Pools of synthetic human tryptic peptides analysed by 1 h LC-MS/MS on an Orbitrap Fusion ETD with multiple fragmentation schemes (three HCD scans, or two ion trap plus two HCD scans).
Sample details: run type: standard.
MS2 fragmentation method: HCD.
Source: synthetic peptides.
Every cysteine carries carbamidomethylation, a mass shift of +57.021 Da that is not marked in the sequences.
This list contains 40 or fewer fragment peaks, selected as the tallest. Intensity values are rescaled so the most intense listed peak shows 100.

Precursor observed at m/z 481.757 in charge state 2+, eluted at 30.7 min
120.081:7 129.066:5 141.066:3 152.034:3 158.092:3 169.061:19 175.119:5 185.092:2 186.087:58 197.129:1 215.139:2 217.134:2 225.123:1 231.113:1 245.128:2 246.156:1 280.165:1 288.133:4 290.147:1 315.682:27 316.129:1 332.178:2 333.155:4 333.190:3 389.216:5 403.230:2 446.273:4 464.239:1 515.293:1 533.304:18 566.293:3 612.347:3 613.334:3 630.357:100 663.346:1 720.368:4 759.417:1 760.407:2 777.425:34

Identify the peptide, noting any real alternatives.
- GQFPSLSAR, probability 99%

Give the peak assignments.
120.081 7 imm. F
129.066 5 ?
141.066 3 ?
152.034 3 ?
158.092 3 a2
169.061 19 b2-NH3
175.119 5 y1
185.092 2 PS internal
186.087 58 b2
197.129 1 ?
215.139 2 ?
217.134 2 FP-CO internal
225.123 1 ?
231.113 1 ?
245.128 2 FP internal
246.156 1 y2
280.165 1 ?
288.133 4 ?
290.147 1 ?
315.682 27 y6^2+
316.129 1 b3-NH3
332.178 2 ?
333.155 4 b3
333.190 3 y3
389.216 5 y7^2+
403.230 2 ?
446.273 4 y4
464.239 1 ?
515.293 1 y5-H2O
533.304 18 y5
566.293 3 ?
612.347 3 y6-H2O
613.334 3 y6-NH3
630.357 100 y6
663.346 1 ?
720.368 4 ?
759.417 1 y7-H2O
760.407 2 ?
777.425 34 y7

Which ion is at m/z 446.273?
The signal at m/z 446.273 is annotated y4: the last 4 residues (LSAR), charge 1+.

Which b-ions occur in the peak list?
b2 and b3.